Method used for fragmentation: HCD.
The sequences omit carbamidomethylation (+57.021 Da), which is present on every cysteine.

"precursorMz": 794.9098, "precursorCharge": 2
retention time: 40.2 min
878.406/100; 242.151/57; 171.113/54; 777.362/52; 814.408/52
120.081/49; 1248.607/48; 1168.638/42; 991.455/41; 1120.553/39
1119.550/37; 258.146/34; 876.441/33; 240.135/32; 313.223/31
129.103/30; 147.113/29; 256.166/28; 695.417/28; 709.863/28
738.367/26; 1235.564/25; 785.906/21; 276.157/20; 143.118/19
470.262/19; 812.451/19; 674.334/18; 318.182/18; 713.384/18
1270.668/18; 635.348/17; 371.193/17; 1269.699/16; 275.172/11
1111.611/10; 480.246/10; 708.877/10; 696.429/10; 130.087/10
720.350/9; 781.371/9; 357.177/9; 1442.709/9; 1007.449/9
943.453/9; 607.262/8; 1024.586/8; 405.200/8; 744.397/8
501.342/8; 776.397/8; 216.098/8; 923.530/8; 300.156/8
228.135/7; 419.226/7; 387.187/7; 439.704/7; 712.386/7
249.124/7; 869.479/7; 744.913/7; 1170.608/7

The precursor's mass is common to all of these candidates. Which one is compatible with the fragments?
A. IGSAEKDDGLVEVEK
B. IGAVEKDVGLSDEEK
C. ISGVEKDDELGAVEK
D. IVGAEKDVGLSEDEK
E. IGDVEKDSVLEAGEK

B
How many b and y ions does each candidate match? 7 for A, 20 for B, 5 for C, 15 for D and 6 for E.

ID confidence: 0.99
Assignments:
  129.103 y1-H2O
  130.087 y1-NH3
  143.118 a2
  147.113 y1
  171.113 b2
  228.135 internal GAV
  242.151 b3
  258.146 y2-H2O
  276.157 y2
  300.156 internal AVE
  357.177 internal GAVE
  387.187 y3-H2O
  405.200 y3
  470.262 b5
  607.262 y5
  674.334 y12++
  709.863 y13++
  713.384 b7
  720.350 y6
  738.367 y14++
  777.362 y7
  785.906 p-H2O++
  812.451 b8
  869.479 b9
  876.441 y8
  991.455 y9
  1119.550 y10
  1120.553 y10 isotope
  1248.607 y11
  1442.709 b14